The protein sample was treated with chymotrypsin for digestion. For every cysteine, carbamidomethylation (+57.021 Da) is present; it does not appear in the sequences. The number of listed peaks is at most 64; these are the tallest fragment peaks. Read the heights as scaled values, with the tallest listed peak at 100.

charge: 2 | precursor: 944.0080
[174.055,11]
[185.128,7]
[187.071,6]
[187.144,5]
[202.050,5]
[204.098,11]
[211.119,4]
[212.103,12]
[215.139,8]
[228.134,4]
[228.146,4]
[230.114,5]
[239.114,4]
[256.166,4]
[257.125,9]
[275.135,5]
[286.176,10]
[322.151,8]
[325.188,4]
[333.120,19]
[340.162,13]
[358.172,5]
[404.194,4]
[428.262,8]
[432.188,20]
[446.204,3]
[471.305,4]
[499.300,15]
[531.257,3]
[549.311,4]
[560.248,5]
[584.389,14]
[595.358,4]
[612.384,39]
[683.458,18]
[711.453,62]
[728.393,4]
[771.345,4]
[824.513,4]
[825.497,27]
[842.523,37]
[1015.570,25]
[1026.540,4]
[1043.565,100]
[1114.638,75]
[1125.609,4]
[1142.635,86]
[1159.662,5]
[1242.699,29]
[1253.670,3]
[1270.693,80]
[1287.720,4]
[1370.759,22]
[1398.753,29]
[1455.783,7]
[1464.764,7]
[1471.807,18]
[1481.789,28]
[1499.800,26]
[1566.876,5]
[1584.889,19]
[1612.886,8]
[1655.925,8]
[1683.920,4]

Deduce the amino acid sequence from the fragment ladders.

Taking the precursor at m/z 944.0080 with its charge of 2+, we get a neutral mass of 1886.001 Da.

Reading from the N-terminal end, the b series starts at a proton (1.007):
b2 228.146: +227.139 = a gap, perhaps A + R, or L/I + N, or Q + V
b4 428.262: +200.116 = a gap, perhaps L/I + S, or T + V
b5 499.300: +71.038 = A
b6 612.384: +113.084 = L/I
b7 711.453: +99.069 = V
b8 825.497: +114.044 = N
b 1043.565: +218.068 = a gap, perhaps A + M(+15.99), or M + S
b 1142.635: +99.070 = V
b 1270.693: +128.058 = Q
b 1398.753: +128.060 = Q
b 1499.800: +101.047 = T
b 1612.886: +113.086 = L/I
b 1683.920: +71.034 = A
Mass difference, last b ion to MH+ minus H2O: 185.08 = a gap, perhaps A + N, or G + Q

Result: [227.139][200.116]ALVN[218.068]VQQTLA[185.08], incomplete where a mass is shown. L = Leu or Ile.

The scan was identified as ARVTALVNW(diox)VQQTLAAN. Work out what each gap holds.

AR weighs 227.138, for the gap of 227.139.
VT weighs 200.116, for the gap of 200.116.
W(diox) weighs 218.069, for the gap of 218.068.
AN weighs 185.080, for the gap of 185.08.
Calculated mass 1886.001 Da; observed 1886.001 Da.

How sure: strong, 90%
Peak labels:
y2	204.098
y3	275.135
b2	228.146
b4	428.262
b5	499.300
b6	612.384
b7	711.453
b8	825.497
b9	1043.565
b10	1142.635
b11	1270.693
b12	1398.753
b13	1499.800
b14	1612.886
b15	1683.920
y2-NH3	187.071
y3-H2O	257.125
b2-NH3	211.119
b6-NH3	595.358
b9-NH3	1026.540
b10-NH3	1125.609
b11-NH3	1253.670
b13-H2O	1481.789
a5	471.305
a6	584.389
a7	683.458
a9	1015.570
a10	1114.638
a11	1242.699
a12	1370.759
a13	1471.807
a14	1584.889
a15	1655.925
int(AL)	185.128
int(TL-CO)	187.144
int(QT-H2O)	212.103
int(TL)	215.139
int(VQ)	228.134
int(QT)	230.114
int(LAA)	256.166
int(TAL)	286.176
int(NW(diox))	333.120
int(QQT-H2O)	340.162
int(QQT)	358.172
int(VNW(diox))	432.188
int(W(diox)VQ)	446.204
int(VNW(diox)V)	531.257
int(NW(diox)VQ)	560.248